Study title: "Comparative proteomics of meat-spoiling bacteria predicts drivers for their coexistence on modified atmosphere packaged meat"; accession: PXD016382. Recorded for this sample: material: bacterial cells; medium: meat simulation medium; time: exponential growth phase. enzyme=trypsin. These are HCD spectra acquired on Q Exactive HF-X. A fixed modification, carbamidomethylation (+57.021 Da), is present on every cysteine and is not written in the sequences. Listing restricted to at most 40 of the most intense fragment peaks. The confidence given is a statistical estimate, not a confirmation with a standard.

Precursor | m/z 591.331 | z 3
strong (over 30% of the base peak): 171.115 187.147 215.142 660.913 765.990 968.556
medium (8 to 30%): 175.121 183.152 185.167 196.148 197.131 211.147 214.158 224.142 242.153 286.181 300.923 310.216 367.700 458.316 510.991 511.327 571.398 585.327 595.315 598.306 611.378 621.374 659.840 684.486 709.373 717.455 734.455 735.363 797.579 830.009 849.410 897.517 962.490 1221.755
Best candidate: QLIVENLINHFFER
Assignment confidence: near certain
Mods: none
Backbone bonds with an ion: 9 of 13
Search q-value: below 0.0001
From protein: DNA mismatch repair protein MutS (mutS, A0A2R8A1J0)
Position in protein: 315-328
Protein's organism: Carnobacterium divergens
Measured neutral mass: 1770.971 Da
Identified fragments:
y1	175.12
a2	214.16
b2-H2O	224.14
b2	242.15
p-H2O+++	585.33
y9++	595.32
y4	598.31
y10++	659.84
y11++	709.37
y5	735.36
y6	849.41
y7	962.49
Probable second peptide in the scan: TLAYLVDLFK, charge 2, m/z 591.85; its peaks: b2 215.14, b3 286.18, y6 734.46, y7 897.52, y8 968.56